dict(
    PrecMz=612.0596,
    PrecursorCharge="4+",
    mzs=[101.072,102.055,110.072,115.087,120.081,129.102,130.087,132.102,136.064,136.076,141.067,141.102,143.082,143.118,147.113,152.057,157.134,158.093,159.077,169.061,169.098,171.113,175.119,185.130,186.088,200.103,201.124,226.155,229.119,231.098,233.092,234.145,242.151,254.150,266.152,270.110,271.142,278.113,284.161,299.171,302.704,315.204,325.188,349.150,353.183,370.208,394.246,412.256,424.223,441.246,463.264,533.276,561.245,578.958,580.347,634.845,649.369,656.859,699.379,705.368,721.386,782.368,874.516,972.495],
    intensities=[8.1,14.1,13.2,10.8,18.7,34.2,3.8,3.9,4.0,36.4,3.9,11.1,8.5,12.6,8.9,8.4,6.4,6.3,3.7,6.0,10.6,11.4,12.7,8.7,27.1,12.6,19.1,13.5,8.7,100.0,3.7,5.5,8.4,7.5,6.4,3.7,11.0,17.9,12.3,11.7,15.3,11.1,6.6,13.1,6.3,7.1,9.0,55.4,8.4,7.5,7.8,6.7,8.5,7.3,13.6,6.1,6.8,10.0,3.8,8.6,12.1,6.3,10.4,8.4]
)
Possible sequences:
1) YNALAAESAAAVAQAAPKS[+79.9663]PAPPAK (confidence 90%)
Calculated mass: 2444.2101 Da | Precursor mass error: -0.3 ppm | Backbone bonds with an ion: 9 of 24 | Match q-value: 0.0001 | Protein: AMP deaminase (NCU02979, F5HH09) | Organism: Neurospora crassa | Observed mass: 2444.209 Da | Stretches of unproven order: Y1-N2, L4-A5, A6-A16, P17-S19, P23-A24
Fragment ions: 147.113 -> y1, 315.204 -> y3, 412.256 -> y4, 242.151 -> y5++, 580.347 -> y6, 972.495 -> y9, 278.113 -> b2, 349.150 -> b3, 533.276 -> b5, 129.102 -> y1-H2O, 130.087 -> y1-NH3, 201.124 -> y2-NH3, 394.246 -> y4-H2O, 649.369 -> y7-H3PO4, 325.188 -> y7-H3PO4++, 874.516 -> y9-H3PO4, 266.152 -> int PAP, 271.142 -> int AQA, 299.171 -> int NAL, 370.208 -> int NALA, 561.245 -> int PKS[+79.9663]PA, 101.072 -> immonium Q, 102.055 -> immonium E, 136.076 -> immonium Y

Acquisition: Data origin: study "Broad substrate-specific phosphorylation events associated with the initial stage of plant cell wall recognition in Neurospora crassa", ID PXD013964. The sample comes from Neurospora crassa. Experimental condition: strain: FGSC 2489; genotype: wild type; medium: Vogel's salts, pre-grown on 2% sucrose; treatment: D-glucose; dose: 2 mM; time: 2 minute; extract: IMAC phosphopeptide enrichment. Protein digestion was performed with trypsin. Data were collected on Q Exactive.